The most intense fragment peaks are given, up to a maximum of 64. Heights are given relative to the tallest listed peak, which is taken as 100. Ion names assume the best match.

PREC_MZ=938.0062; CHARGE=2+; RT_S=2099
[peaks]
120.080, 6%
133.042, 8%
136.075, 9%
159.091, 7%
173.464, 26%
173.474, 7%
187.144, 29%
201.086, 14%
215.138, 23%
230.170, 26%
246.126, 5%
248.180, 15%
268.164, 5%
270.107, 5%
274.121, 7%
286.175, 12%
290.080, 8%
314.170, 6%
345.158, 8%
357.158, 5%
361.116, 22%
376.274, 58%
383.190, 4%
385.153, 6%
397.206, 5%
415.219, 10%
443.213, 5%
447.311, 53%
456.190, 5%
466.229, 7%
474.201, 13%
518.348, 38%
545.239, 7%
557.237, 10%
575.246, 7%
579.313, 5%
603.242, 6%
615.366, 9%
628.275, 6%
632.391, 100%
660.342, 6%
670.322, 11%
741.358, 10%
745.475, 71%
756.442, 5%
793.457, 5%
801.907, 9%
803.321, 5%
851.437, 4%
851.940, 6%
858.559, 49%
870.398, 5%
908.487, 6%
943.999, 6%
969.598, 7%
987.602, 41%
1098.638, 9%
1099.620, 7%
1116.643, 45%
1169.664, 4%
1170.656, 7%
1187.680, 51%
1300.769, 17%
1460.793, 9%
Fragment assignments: 376.274 (y1 +K(+229.16)), 447.311 (y2 +A), 518.348 (y3 +A), 632.391 (y4 +N), 745.475 (y5 +I), 858.559 (y6 +L), 987.602 (y7 +E), 1116.643 (y8 +E), 1187.680 (y9 +A), 1300.769 (y10 +L), 1460.793 (y11 +C(+57.02)), 215.138 (b2 +TI), 286.175 (b3 +A), 415.219 (b4 +E), 575.246 (b5 +C(+57.02)), 615.366 (y4-NH3), 969.598 (y7-H2O), 1098.638 (y8-H2O), 1099.620 (y8-NH3), 1169.664 (y9-H2O), 1170.656 (y9-NH3), 268.164 (b3-H2O), 397.206 (b4-H2O), 557.237 (b5-H2O), 670.322 (b6-H2O), 741.358 (b7-H2O), 870.398 (b8-H2O), 187.144 (a2), 201.086 (int(AE)), 246.126 (int(C(+57.02)L-CO)), 274.121 (int(C(+57.02)L)), 290.080 (int(EC(+57.02))), 314.170 (int(IAE)), 345.158 (int(C(+57.02)LA)), 361.116 (int(AEC(+57.02))), 443.213 (int(LAEE)), 474.201 (int(IAEC(+57.02))), 133.042 (imm C(cam)), 230.170 (whole tag)
First choice: TIAEC(+57.02)LAEELINAAK(+229.16) (prob. 99%)
Theoretical neutral mass: 1874.0022 Da
Precursor error: -2.3 ppm
Intensity explained: 82%
Bonds covered: 13 of 14
Protein match: 40S ribosomal protein s5-like protein (CTHT_0015350, G0S1Z0)
Location: 176-190
Protein's organism: Chaetomium thermophilum
Neutral mass: 1873.998 Da
Stretches of unproven order: T1-I2

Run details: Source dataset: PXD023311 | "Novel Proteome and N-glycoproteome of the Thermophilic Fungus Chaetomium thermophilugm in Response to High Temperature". Sample from Thermochaetoides thermophila. The sample: strain: CGMCC 3.17990; material: mycelium; medium: CCM medium; time: 3 days growth; temperature: 30, 50 and 55 °C mixed in one TMT set; fraction: 13. The enzyme used for digestion was trypsin. Instrument used: Q Exactive Plus. Fragmentation used: HCD.